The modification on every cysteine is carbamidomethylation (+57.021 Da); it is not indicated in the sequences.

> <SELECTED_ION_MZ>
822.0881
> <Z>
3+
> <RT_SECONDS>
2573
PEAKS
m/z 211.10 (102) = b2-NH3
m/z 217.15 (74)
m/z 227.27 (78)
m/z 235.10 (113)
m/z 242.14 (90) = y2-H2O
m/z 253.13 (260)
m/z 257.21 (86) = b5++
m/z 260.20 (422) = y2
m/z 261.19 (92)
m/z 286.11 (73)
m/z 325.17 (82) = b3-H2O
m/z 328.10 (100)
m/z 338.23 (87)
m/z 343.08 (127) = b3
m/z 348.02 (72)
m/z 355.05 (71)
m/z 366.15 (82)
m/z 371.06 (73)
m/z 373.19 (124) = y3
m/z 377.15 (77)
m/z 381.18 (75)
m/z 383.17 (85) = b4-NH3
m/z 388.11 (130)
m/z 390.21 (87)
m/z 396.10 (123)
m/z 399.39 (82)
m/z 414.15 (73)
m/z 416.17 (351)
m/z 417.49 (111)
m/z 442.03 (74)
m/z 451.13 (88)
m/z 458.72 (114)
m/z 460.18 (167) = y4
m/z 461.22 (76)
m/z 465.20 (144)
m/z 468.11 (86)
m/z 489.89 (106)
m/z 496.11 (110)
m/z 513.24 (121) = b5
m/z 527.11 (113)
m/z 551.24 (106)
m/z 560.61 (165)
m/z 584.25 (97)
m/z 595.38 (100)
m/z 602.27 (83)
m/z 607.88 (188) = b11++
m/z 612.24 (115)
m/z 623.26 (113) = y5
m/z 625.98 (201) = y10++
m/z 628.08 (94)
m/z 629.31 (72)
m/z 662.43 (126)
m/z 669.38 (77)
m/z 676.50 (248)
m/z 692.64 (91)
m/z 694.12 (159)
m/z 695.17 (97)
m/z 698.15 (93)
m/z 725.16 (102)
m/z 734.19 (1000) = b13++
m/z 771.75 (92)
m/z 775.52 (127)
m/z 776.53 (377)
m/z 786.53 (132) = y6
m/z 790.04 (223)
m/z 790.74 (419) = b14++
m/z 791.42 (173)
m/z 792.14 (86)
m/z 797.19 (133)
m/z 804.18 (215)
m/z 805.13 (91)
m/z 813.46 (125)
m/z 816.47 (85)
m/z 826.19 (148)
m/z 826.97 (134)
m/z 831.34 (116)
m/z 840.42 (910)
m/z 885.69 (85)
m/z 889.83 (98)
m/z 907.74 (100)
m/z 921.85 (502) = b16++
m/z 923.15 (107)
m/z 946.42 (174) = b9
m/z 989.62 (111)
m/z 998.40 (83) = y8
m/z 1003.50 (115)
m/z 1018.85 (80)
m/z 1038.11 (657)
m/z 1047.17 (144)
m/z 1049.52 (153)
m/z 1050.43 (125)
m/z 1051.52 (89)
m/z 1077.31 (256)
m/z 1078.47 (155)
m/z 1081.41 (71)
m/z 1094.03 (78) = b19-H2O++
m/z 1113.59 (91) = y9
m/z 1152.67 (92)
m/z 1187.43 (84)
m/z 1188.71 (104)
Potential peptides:
- ARDGLYVNGMHHDLVYYSLLK, 99%
PTMs: none; Calculated monoisotopic mass: 2463.2369 Da; Error: +2.3 ppm; Intensity explained: 29%; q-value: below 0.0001; Organism: Bacillus subtilis; Measured neutral mass: 2463.242 Da; Residues whose order the peaks leave open: A1-D3, G4-L5, Y6-G9, M10-H11, L20-K21

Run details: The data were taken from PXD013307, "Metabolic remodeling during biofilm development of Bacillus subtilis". The sample analysed here came from Bacillus subtilis subsp. subtilis NCIB 3610 = ATCC 6051 = DSM 10. The sample: strain: NCIB 3610; material: pellicle biofilm cells; time: 32 h. Enzyme used for proteolysis: trypsin. The fragments were produced by HCD. Fragment m/z values are accurate only to about 0.5.